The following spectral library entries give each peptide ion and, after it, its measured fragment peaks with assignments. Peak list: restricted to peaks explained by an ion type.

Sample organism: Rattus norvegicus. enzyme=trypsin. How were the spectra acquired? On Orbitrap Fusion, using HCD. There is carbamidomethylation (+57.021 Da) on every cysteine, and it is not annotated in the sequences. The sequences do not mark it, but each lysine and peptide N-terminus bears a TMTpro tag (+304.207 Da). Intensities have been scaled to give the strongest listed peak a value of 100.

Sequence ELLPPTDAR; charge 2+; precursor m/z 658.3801
158.0925; 4 y1-NH3
175.1191; 18 y1
195.1128; 1 internal PP
229.1296; 5 y2-NH3
246.1561; 100 y2
296.1608; 2 internal PPT
305.2145; 5 intact tag
314.1348; 2 internal PTD
361.1831; 2 y3
385.1722; 2 internal PTDA
406.2621; 5 a1
411.1875; 12 internal PPTD
434.2570; 22 b1
482.2241; 3 internal PPTDA
519.3458; 5 a2
547.3409; 30 b2
559.2837; 1 y5
632.4298; 8 a3
638.3246; 1 y6-H2O
639.3094; 15 y6-NH3
656.3360; 25 y6
660.4249; 33 b3
769.4188; 3 y7
882.5042; 7 y8
1070.6047; 3 b7
Match confidence: 99%